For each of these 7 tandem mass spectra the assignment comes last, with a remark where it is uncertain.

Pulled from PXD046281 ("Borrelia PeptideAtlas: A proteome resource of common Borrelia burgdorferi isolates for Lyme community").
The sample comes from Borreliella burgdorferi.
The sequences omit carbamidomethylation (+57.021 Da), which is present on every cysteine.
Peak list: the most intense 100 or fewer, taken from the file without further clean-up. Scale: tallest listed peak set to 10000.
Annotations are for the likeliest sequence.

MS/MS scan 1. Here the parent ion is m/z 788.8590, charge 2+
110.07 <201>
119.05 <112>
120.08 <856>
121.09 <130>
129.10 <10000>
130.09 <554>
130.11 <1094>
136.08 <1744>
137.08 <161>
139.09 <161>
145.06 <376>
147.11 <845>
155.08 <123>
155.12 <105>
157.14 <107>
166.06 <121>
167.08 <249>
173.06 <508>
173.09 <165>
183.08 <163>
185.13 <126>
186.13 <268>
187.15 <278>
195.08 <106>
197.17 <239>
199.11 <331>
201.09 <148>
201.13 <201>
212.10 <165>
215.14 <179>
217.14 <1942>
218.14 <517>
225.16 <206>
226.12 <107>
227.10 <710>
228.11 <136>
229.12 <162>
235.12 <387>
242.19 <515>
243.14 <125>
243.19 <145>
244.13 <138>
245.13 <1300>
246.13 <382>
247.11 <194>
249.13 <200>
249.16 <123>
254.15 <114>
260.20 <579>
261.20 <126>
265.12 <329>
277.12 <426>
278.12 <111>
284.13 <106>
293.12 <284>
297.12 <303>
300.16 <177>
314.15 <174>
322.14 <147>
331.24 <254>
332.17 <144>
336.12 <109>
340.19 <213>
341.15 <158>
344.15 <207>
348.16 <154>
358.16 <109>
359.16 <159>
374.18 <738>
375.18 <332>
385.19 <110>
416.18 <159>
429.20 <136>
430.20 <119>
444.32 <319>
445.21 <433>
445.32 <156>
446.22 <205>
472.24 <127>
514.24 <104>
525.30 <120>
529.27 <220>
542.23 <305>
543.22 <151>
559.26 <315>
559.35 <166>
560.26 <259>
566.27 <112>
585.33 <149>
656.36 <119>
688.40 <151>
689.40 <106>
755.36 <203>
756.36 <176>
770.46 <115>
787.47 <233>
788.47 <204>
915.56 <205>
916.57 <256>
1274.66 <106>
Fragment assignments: none
Putative IDs: none found

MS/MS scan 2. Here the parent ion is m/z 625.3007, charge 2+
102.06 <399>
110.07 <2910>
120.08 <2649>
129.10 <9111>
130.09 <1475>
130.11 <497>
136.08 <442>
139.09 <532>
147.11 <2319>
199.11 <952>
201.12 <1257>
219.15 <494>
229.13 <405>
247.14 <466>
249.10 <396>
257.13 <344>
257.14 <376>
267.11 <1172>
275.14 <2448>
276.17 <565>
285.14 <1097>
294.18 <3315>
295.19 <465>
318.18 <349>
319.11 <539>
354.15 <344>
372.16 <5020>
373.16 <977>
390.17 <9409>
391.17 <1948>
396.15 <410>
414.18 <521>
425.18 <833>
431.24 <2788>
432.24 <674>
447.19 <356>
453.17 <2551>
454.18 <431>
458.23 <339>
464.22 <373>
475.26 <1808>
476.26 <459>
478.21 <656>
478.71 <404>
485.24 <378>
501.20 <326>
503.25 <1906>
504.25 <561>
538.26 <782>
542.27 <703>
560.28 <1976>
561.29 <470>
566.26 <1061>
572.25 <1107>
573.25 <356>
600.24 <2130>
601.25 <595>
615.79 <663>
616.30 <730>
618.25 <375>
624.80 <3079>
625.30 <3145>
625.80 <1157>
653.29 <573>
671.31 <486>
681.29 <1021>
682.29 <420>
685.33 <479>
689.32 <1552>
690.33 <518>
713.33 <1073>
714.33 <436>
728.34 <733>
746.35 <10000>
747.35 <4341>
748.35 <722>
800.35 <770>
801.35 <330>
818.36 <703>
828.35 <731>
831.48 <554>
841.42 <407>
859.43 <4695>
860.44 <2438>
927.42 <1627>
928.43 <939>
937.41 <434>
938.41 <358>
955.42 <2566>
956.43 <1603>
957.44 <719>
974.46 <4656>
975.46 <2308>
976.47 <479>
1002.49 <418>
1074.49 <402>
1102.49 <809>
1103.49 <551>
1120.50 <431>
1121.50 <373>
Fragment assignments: 120.08 (imm(F)), 129.10 (y(1)-H2O), 130.09 (y(1)-NH3), 130.11 (y(1)-H2O 13C), 147.11 (y(1)), 372.16 (b(3)-H2O), 373.16 (b(3)-H2O 13C), 390.17 (b(3)), 391.17 (b(3) 13C), 485.24 (b(4)-H2O), 503.25 (b(4)), 504.25 (b(4) 13C), 615.79 (precursor-H2O(2+)), 616.30 (precursor-NH3(2+)), 624.80 (precursor(2+)), 625.30 (precursor(2+) 13C), 625.80 (precursor(2+) 13C2), 728.34 (y(6)-H2O), 746.35 (y(6)), 747.35 (y(6) 13C), 748.35 (y(6) 13C2), 841.42 (y(7)-H2O), 859.43 (y(7)), 860.44 (y(7) 13C), 1074.49 (a(9)), 1102.49 (b(9)), 1103.49 (b(9) 13C), 1120.50 (y(9)), 1121.50 (y(9) 13C)
Putative IDs:
1. KM(ox)NLVVS(ph)FSK via the M+1 peak: 85%
2. KM(ox)N(deam)LVVS(ph)FSK: 5%
Deamidation and a 13C precursor both add about 1 Da.
Share of listed intensity explained: 51%
Bonds covered: 4 of 9
Residues whose order the peaks leave open: M2-N3, V5-S9

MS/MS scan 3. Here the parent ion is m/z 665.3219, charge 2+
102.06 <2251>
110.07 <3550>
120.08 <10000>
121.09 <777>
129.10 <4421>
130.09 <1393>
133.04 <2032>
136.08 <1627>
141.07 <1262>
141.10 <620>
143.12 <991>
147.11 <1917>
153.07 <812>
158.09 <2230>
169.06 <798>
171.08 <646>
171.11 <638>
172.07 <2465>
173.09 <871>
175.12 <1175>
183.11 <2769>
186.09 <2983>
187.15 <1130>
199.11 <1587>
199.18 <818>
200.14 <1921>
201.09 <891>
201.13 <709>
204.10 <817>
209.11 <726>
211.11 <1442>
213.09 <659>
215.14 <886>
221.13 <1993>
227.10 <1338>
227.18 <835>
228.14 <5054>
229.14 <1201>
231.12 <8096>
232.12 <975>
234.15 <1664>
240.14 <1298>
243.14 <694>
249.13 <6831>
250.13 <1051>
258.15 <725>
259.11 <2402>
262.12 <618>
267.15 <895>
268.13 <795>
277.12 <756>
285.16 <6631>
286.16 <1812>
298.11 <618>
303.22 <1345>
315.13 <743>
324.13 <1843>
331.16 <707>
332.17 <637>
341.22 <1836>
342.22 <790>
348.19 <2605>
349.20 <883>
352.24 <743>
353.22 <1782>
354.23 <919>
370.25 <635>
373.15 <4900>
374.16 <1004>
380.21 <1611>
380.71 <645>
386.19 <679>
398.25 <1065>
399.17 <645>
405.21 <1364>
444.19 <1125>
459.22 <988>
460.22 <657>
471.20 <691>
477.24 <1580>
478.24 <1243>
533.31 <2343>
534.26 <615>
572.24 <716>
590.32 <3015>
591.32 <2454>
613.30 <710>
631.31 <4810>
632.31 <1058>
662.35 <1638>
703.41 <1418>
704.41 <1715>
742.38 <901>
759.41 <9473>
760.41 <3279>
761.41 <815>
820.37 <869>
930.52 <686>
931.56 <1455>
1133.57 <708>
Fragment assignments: none
Putative IDs: none found

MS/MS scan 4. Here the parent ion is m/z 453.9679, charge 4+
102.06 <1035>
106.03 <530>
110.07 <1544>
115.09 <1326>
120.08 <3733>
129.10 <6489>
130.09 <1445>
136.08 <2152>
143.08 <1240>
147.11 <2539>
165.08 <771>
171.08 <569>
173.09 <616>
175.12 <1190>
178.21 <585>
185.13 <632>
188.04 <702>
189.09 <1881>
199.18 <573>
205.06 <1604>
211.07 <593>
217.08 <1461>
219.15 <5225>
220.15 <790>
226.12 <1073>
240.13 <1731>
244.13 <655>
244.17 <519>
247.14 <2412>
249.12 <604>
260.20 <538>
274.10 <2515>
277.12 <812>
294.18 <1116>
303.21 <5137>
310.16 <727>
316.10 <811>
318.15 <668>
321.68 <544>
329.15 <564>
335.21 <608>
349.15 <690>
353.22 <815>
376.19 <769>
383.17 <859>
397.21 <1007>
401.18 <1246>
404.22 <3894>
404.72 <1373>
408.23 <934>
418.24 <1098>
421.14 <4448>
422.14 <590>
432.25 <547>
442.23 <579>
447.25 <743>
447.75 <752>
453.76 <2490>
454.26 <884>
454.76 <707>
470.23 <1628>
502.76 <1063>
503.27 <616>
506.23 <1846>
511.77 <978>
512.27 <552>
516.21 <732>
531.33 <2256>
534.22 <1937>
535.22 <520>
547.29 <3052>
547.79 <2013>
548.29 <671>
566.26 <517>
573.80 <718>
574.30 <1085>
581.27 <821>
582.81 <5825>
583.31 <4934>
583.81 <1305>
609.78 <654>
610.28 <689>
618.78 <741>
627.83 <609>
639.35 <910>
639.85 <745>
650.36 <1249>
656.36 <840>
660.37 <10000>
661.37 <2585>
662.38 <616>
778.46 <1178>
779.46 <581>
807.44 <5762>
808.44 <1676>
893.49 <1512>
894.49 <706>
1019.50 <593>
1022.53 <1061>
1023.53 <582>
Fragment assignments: 102.06 (imm(E)), 136.08 (imm(Y)), 171.08 (b(3)-NH3(2+)), 175.12 (y(1)), 226.12 (b(2)-NH3), 303.21 (y(2)), 321.68 (y(5)-H2O(2+)), 432.25 (y(3)), 547.29 (y(4)), 548.29 (y(4) 13C), 660.37 (y(5)), 661.37 (y(5) 13C), 662.38 (y(5) 13C2)
Putative IDs:
1. KNN(deam)Y(ph)IYLYLN(deam)EKR: 40%
2. KN(deam)NY(ph)IYLYLN(deam)EKR: 25%
3. KNNY(ph)IYLYLN(deam)EKR via the M+1 peak: 20%
4. KN(deam)NYIY(ph)LYLN(deam)EKR: 10%

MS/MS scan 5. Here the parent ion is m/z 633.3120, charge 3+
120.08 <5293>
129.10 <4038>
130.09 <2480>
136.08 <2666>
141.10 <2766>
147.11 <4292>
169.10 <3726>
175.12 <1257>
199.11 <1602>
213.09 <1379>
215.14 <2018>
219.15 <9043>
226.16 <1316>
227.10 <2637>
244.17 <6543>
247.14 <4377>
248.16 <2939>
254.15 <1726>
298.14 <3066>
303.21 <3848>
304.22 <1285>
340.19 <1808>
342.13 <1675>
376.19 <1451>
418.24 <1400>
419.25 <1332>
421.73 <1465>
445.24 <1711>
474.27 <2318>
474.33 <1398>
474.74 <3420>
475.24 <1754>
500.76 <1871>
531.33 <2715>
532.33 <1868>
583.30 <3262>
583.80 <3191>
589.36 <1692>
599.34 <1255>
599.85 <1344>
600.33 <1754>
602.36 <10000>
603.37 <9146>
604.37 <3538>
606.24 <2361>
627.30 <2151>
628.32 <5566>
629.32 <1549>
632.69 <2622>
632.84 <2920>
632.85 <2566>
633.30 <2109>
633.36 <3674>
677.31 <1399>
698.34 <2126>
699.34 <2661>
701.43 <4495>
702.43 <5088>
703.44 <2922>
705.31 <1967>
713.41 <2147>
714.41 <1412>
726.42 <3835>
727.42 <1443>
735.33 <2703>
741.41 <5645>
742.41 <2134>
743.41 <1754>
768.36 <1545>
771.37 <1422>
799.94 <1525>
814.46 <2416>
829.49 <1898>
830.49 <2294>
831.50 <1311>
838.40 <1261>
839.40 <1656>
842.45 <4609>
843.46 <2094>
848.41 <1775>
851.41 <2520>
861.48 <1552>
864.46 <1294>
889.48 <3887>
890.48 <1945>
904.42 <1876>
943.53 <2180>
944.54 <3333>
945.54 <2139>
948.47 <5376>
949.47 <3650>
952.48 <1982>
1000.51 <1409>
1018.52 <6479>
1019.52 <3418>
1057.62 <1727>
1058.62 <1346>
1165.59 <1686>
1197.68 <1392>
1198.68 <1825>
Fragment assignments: none
Putative IDs: unidentified

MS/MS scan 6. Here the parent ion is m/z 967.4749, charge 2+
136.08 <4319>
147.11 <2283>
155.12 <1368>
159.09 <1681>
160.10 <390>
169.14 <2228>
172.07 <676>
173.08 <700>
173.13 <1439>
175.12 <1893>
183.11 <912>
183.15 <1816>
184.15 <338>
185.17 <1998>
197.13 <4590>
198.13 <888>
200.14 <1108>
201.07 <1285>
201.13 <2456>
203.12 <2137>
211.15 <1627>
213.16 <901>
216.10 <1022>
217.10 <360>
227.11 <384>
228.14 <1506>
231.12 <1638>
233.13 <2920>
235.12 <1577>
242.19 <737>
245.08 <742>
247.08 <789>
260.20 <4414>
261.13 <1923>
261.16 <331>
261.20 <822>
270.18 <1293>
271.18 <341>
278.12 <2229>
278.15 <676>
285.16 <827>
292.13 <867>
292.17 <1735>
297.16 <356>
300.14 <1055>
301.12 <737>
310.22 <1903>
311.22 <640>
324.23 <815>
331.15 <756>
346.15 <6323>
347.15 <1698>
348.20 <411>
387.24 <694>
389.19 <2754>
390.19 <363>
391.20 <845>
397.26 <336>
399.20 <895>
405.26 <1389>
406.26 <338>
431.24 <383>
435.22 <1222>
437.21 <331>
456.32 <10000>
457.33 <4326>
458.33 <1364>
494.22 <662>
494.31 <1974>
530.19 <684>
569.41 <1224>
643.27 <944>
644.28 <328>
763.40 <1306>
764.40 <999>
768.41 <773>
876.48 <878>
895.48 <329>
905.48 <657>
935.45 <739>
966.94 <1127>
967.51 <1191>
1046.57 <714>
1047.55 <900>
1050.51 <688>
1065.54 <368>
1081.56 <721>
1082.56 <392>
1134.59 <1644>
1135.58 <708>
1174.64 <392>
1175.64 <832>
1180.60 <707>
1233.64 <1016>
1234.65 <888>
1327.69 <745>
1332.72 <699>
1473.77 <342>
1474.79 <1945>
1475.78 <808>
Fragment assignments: 136.08 (imm(Y)), 147.11 (y(1)), 242.19 (y(2)-H2O), 260.20 (y(2)), 261.20 (y(2) 13C), 292.17 (b(2)), 387.24 (b(3)-H2O), 405.26 (b(3)), 406.26 (b(3) 13C), 456.32 (y(4)-H3PO4), 457.33 (y(4)-H3PO4 13C), 458.33 (y(4)-H3PO4 13C2), 876.48 (y(7)), 1233.64 (b(10)-NH3), 1234.65 (b(10)-NH3 13C)
Putative IDs:
1. YKLNRSLT(ph)PPQT(ph)LLK via the M+2 peak: 55%
2. YKLN(deam)RSLT(ph)PPQT(ph)LLK via the M+1 peak: 25%
Deamidation and a 13C precursor both add about 1 Da.

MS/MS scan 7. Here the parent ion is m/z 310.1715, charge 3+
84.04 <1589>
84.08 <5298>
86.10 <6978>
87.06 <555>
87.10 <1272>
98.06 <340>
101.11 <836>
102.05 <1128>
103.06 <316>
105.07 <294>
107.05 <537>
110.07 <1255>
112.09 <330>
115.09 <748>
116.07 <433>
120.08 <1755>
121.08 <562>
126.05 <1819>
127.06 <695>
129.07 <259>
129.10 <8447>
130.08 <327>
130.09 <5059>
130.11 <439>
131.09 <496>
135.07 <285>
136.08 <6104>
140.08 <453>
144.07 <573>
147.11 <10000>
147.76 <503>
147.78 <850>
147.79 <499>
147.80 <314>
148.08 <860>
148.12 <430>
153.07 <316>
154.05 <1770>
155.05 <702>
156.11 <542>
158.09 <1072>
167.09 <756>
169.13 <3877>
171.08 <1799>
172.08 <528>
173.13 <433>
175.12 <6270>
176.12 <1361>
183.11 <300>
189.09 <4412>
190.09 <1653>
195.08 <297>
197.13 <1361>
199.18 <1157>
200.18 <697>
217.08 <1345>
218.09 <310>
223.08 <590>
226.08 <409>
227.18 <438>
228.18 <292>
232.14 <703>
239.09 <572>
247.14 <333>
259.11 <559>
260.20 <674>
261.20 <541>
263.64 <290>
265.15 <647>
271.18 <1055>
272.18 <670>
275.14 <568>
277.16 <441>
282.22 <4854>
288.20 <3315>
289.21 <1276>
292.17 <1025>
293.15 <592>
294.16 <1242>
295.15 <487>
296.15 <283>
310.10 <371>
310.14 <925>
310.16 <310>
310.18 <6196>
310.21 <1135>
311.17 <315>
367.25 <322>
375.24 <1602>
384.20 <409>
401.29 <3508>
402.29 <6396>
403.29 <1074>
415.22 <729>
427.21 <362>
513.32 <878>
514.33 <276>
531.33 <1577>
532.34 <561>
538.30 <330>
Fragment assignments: 84.08 (imm(K-NH3)), 86.10 (imm(L/I)), 87.10 (imm(L/I) 13C), 101.11 (a(1)), 129.10 (y(1)-H2O), 130.09 (y(1)-NH3), 130.11 (y(1)-H2O 13C), 131.09 (y(1)-NH3 13C), 136.08 (imm(Y)), 147.11 (y(1)), 169.13 (b(3)-H2O(2+)), 239.09 (y(3)(2+))
Putative IDs:
1. KLLPSY(ph)K: 45%
2. KLLPS(ph)YK: 40%
These differ only in where the modification sits.